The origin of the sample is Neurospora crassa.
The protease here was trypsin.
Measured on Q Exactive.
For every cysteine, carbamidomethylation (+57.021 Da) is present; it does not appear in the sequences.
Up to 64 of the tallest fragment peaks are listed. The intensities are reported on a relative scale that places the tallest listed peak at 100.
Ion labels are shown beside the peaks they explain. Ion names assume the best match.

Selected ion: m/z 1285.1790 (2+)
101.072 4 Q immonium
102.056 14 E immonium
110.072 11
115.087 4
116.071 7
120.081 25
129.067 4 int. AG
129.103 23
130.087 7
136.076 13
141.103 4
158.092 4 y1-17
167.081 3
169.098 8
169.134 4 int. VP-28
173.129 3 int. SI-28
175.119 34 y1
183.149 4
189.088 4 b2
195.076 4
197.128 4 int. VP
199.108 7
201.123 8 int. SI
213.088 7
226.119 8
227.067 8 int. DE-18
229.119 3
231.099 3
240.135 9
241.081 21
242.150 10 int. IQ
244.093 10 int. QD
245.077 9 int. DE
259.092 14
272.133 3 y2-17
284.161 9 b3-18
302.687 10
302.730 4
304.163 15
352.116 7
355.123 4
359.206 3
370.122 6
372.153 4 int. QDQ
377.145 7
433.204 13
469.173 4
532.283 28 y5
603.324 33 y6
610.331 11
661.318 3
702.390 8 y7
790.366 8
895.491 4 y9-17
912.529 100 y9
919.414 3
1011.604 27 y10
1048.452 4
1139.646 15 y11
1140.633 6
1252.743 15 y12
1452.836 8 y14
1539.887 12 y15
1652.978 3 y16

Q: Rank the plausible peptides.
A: TSIQDQDELSSLLQVPLVAGSVNR - 0.99

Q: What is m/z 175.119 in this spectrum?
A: m/z 175.119 represents y1, namely the last residue (R), charge 1+.